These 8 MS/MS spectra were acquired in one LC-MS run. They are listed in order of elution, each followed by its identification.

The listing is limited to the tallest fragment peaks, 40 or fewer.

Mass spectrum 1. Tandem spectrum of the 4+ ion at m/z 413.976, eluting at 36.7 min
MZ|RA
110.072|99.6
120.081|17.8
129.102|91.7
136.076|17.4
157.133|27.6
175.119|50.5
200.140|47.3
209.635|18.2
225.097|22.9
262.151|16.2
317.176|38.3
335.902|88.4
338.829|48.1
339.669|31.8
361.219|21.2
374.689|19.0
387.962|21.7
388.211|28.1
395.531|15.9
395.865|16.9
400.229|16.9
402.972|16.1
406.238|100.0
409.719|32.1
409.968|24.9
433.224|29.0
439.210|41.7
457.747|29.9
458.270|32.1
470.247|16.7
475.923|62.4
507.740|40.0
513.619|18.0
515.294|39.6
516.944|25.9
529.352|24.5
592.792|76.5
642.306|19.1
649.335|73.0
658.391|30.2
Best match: NLKLGIHEDSTNRR
Match confidence: 90%
Could also be: none close
Assignments: {"110.072": "immonium H", "175.119": "y1", "200.140": "a2", "317.176": "y5++", "338.829": "y8+++", "374.689": "y6++", "395.531": "y10+++", "395.865": "y10+++ iso1", "409.719": "parent-NH3++++", "409.968": "parent-NH3++++ iso1", "433.224": "y11+++", "439.210": "y7++", "475.923": "y12+++", "507.740": "y8++", "513.619": "y13+++", "592.792": "y10++", "649.335": "y11++"}

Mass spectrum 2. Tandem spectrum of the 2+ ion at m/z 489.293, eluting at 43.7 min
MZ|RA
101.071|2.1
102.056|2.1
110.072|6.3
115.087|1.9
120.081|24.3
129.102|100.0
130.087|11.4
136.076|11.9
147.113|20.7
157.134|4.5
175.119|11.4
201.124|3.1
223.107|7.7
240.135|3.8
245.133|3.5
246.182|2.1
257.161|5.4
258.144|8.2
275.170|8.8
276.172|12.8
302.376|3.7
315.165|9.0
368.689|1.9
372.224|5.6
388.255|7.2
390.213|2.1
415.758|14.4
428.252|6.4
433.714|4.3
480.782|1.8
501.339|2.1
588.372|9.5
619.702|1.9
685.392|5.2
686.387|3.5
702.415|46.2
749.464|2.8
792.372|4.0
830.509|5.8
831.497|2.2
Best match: FKNSLLQK
Match confidence: 99%
Could also be: none close
Assignments: {"101.071": "immonium Q", "120.081": "immonium F", "129.102": "y1-H2O", "130.087": "y1-NH3", "147.113": "y1", "201.124": "internal SL", "257.161": "y2-H2O", "258.144": "y2-NH3", "275.170": "y2", "276.172": "b2", "315.165": "internal NSL", "388.255": "y3", "390.213": "b3", "415.758": "y7++", "428.252": "internal NSLL", "480.782": "parent-NH3++", "501.339": "y4", "588.372": "y5", "686.387": "b6-NH3", "702.415": "y6", "830.509": "y7"}

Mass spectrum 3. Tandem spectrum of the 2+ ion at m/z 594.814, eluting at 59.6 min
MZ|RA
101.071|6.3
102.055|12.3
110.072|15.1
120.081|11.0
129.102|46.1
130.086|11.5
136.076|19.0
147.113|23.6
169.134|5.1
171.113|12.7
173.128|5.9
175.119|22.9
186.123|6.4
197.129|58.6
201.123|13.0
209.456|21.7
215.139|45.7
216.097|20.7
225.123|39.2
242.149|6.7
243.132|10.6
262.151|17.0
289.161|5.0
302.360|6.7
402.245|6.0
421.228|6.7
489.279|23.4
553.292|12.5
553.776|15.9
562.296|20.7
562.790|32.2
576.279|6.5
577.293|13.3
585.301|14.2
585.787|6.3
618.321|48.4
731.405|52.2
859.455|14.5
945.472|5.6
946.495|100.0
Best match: (+42.01)-SISQLESLNR
Match confidence: 99%
Could also be: none close
Assignments: {"101.071": "immonium Q", "102.055": "a1", "173.128": "internal IS-CO", "175.119": "y1", "201.123": "internal IS", "215.139": "a2", "216.097": "internal SQ", "225.123": "b2-H2O", "242.149": "internal QL", "243.132": "b2", "289.161": "y2", "402.245": "y3", "421.228": "y7-H2O++", "489.279": "y4", "553.292": "b5-H2O", "618.321": "y5", "731.405": "y6", "859.455": "y7", "946.495": "y8"}

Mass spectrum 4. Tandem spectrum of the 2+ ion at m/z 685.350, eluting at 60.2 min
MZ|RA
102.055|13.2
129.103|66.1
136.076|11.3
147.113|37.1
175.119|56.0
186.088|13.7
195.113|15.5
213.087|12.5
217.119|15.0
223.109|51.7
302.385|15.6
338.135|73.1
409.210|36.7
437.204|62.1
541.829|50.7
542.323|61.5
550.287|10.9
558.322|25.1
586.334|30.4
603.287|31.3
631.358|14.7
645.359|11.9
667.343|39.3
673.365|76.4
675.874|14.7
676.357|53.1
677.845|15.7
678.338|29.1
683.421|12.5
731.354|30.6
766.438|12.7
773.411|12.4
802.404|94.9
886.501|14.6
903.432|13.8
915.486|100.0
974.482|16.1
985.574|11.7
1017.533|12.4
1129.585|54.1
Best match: (+42.01)-TPDVLESSGPAVR
Match confidence: 99%
Could also be: none close
Assignments: {"102.055": "immonium E", "175.119": "y1", "213.087": "internal PD", "223.109": "b2-H2O", "338.135": "b3-H2O", "437.204": "b4-H2O", "550.287": "b5-H2O", "586.334": "y6", "673.365": "y7", "676.357": "parent-H2O++", "802.404": "y8", "915.486": "y9", "1129.585": "y11"}

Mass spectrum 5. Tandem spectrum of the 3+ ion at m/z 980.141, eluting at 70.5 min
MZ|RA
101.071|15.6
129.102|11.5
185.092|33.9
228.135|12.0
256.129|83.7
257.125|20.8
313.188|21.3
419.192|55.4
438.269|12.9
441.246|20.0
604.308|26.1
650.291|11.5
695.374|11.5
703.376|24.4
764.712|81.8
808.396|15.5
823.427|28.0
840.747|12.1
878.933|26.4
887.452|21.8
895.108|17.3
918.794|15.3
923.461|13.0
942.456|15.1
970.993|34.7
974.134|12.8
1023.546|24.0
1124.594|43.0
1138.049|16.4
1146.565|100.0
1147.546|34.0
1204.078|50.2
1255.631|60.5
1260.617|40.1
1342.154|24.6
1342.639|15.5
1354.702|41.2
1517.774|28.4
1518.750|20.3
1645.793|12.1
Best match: (+42.01)-AAAYLDPNLNHTPNSSTKTHLGTGMER
Match confidence: 90%
Could also be: none close
Assignments: {"185.092": "b2", "228.135": "a3", "256.129": "b3", "419.192": "b4", "650.291": "y6", "808.396": "y15++", "895.108": "y24+++", "942.456": "y26+++", "974.134": "parent-H2O+++", "1138.049": "y21-NH3++", "1146.565": "y21++", "1204.078": "y22++", "1260.617": "y23++", "1342.154": "y24++", "1518.750": "y14"}
Probably mixed in: LAQQYVMTSLQQEYKK, charge 2, m/z 979.51; its peaks: b3 313.188, y3 438.269, b4 441.246, b5 604.308, y5 695.374, b6 703.376, y6 823.427, y8 1023.546, y9 1124.594, y10 1255.631, y11 1354.702, y12 1517.774

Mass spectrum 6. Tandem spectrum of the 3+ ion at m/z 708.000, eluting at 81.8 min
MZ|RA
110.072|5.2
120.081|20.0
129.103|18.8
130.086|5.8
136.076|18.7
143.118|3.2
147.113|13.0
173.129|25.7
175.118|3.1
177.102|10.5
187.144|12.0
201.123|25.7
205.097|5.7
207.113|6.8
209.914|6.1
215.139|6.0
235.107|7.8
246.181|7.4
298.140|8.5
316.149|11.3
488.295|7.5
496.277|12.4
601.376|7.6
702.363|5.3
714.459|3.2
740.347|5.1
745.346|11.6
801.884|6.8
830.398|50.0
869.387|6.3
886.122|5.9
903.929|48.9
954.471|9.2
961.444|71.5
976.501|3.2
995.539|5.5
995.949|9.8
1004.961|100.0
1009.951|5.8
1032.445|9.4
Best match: ISDFGLSRDVYEEDSYVK
Match confidence: 90%
Could also be: none close
Assignments: {"120.081": "immonium F", "129.103": "y1-H2O", "130.086": "y1-NH3", "136.076": "immonium Y", "147.113": "y1", "173.129": "a2", "177.102": "internal FG-CO", "201.123": "b2", "205.097": "internal FG", "246.181": "y2", "298.140": "b3-H2O", "316.149": "b3", "496.277": "y4", "740.347": "y6", "745.346": "y12++", "801.884": "y13++", "830.398": "y14++", "869.387": "y7", "903.929": "y15++", "961.444": "y16++", "995.949": "y17-H2O++", "1004.961": "y17++", "1032.445": "y8"}

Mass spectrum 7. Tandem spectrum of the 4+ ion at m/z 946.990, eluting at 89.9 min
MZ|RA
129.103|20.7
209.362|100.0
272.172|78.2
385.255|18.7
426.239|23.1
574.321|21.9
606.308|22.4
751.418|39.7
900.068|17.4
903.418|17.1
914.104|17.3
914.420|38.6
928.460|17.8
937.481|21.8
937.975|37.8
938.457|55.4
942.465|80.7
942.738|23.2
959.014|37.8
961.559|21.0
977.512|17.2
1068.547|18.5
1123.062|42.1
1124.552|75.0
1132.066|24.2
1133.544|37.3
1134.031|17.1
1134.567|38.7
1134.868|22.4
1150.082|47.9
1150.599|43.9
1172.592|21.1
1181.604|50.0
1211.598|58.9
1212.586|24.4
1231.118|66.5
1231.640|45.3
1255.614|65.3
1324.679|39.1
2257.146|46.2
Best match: AIRGPQQPIWKPFPNQDSDSVVLSGTDSELHIPR
Match confidence: 90%
Could also be: none close
Assignments: {"272.172": "y2", "385.255": "y3", "426.239": "y7++", "574.321": "b10++", "606.308": "y11++", "751.418": "b7", "942.738": "parent-NH3++++", "961.559": "b9", "1123.062": "b20-H2O++", "1124.552": "y10", "1132.066": "b20++", "1133.544": "y21++", "1172.592": "b21-H2O++", "1181.604": "b21++", "1211.598": "y11", "1231.118": "b22++", "1255.614": "y23++", "1324.679": "y12"}

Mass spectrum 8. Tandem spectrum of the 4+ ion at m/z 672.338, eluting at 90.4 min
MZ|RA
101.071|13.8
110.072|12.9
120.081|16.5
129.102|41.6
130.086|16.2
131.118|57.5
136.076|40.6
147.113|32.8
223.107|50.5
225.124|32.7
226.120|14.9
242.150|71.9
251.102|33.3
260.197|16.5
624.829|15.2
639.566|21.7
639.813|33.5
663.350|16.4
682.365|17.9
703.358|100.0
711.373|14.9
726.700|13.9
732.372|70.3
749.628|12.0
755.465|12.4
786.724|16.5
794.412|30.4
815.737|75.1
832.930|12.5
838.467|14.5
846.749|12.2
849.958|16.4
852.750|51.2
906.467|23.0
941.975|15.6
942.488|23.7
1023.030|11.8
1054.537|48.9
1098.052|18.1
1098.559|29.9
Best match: IQSYSPQAFKFFM(+15.99)EQHVENVLK
Match confidence: 90%
Could also be: none close
Assignments: {"101.071": "immonium Q", "110.072": "immonium H", "120.081": "immonium F", "129.102": "y1-H2O", "130.086": "y1-NH3", "136.076": "immonium Y", "147.113": "y1", "223.107": "internal SY-CO", "225.124": "b2-NH3", "226.120": "internal PQ", "242.150": "b2", "251.102": "internal SY", "260.197": "y2", "703.358": "y17+++", "732.372": "y18+++", "786.724": "y19+++", "815.737": "y20+++", "832.930": "y13++", "906.467": "y14++", "941.975": "y15++", "1054.537": "y17++", "1098.052": "y18++", "1098.559": "y18++ iso1"}

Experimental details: The sample is from Homo sapiens. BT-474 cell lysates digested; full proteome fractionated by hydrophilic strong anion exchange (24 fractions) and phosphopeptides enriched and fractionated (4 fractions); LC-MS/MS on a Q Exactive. Recorded for this sample: material: cultured breast cancer cells. Enzymatic digestion was performed using trypsin. Peptide fragmentation: HCD.